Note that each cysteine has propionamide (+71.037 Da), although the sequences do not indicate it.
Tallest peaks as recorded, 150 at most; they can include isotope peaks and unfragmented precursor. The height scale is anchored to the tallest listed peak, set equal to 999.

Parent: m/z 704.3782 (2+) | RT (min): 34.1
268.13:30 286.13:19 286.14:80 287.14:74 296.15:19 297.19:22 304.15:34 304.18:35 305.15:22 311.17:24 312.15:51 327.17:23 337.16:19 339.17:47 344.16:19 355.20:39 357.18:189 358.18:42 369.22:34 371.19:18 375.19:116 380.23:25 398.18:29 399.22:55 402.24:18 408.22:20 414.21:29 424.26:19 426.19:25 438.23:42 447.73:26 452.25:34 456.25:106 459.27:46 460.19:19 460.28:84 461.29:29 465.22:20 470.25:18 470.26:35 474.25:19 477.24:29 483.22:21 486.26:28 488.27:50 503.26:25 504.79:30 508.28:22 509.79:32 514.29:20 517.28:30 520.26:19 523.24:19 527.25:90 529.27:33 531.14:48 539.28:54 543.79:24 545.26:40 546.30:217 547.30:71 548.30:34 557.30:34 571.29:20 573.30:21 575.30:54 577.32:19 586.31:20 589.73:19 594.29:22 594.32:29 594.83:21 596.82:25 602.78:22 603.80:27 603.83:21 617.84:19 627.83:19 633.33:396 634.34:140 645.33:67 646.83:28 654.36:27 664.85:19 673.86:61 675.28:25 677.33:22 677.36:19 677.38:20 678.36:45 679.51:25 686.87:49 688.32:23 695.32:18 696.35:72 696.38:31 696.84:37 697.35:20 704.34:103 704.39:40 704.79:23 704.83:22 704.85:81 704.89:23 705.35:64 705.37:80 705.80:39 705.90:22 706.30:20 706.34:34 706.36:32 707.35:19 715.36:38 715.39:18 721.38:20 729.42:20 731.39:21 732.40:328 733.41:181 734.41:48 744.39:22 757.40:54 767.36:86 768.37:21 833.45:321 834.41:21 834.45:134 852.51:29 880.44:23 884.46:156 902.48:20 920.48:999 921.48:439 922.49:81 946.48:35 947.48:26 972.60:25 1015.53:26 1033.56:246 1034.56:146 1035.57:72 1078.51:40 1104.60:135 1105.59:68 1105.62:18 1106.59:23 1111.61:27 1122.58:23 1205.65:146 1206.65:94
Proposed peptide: TTTALSTVSSGVQR 99%
Modified residues: none; Monoisotopic mass: 1406.7365 Da; Precursor mass error: +3.8 ppm; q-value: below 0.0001; Organism: Homo sapiens; Precursor neutral mass: 1406.742 Da; Cleavage: one end was not made by the enzyme
Annotated peaks: y9 920.48, y9 13C 921.48, y6 633.33, y7 732.40, y8 833.45, y10 1033.56, y5 546.30, b4-H2O 357.18, y7 13C 733.41, y10 13C 1034.56, y12 1205.65, y6 13C 634.34, y11 1104.60, y8 13C 834.45, b4 375.19, y12 13C 1206.65, a5 460.28, y9 13C2 922.49, b3-H2O 286.14, y10 13C2 1035.57, y5 13C 547.30, y11 13C 1105.59, y13-NH3^2 645.33, b6 575.30, b8-H2O 757.40, b5 488.27, y7 13C2 734.41, y4 459.27, b4-H2O 13C 358.18, b5-H2O 470.26, b3 304.15, b6-H2O 557.30, y5-NH3 529.27, y10^2 517.28, y12-H2O^2 594.32, y11 13C2 1106.59, y10-H2O^2 508.28, y8-H2O^2 408.22

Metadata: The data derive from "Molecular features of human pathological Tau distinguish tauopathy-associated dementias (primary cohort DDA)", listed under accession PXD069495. Species sampled: Homo sapiens. Sample details: material: cerebral cortex; clinical group: chronic traumatic encephalopathy; extract: sarkosyl-insoluble fraction. Cleavage enzyme: trypsin. Instrument = timsTOF Pro.